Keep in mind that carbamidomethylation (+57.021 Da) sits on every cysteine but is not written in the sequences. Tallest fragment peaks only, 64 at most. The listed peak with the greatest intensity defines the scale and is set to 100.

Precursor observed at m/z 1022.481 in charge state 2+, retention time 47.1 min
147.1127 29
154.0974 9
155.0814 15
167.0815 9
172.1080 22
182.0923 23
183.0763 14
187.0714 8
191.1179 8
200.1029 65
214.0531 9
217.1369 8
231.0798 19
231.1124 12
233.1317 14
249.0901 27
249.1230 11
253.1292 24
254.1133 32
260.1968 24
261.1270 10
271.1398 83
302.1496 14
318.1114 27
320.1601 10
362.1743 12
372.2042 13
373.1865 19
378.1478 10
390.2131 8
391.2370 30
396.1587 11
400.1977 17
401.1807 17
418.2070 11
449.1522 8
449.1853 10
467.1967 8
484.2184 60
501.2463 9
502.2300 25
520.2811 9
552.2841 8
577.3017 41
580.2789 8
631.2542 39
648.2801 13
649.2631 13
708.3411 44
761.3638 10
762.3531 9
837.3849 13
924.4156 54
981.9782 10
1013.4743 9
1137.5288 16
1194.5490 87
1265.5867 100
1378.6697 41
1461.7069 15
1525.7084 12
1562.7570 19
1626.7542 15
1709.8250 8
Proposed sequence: QAAFTM(+15.99)IAGNVSEMGEMIK
Confidence: 99%
Calculated monoisotopic mass: 2042.9475 Da
Bonds covered: 16 of 18
Protein match: Cytochrome c (VSAL_II0462, B6ER86)
Protein positions: 39-57
Taxon: Aliivibrio salmonicida
Observed mass: 2042.947 Da
Order taken from the database: Q1-A2, N10-V11
Fragment annotation: 147.1127 y1 | 260.1968 y2 | 391.2370 y3 | 520.2811 y4 | 577.3017 y5 | 708.3411 y6 | 837.3849 y7 | 924.4156 y8 | 1137.5288 y10 | 1194.5490 y11 | 1265.5867 y12 | 1378.6697 y13 | 1525.7084 y14 | 1626.7542 y15 | 200.1029 b2 | 271.1398 b3 | 418.2070 b4 | 1461.7069 y14-CH4SO | 1562.7570 y15-CH4SO | 1709.8250 y16-CH4SO | 182.0923 b2-H2O | 183.0763 b2-NH3 | 253.1292 b3-H2O | 254.1133 b3-NH3 | 400.1977 b4-H2O | 401.1807 b4-NH3 | 501.2463 b5-H2O | 502.2300 b5-NH3 | 648.2801 b6-H2O | 649.2631 b6-NH3 | 761.3638 b7-H2O | 762.3531 b7-NH3 | 172.1080 a2 | 390.2131 a4 | 1013.4743 precursor-H2O^2 | 187.0714 internal GE | 231.0798 internal TM(+15.99)-H2O | 231.1124 internal FT-H2O | 233.1317 internal M(+15.99)I-CO | 249.0901 internal TM(+15.99) | 249.1230 internal FT | 261.1270 internal M(+15.99)I | 302.1496 internal AFT-H2O | 318.1114 internal EMG | 320.1601 internal AFT | 362.1743 internal TM(+15.99)I | 378.1478 internal FTM(+15.99)-H2O | 396.1587 internal FTM(+15.99) | 449.1522 internal MGEM | 467.1967 internal AFTM(+15.99)

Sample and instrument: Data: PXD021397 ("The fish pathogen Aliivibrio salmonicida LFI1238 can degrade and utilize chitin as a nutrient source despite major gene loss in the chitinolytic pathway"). The biological source of the sample is Aliivibrio salmonicida LFI1238. The digestion used trypsin. Spectra from Q Exactive, fragmentation method HCD.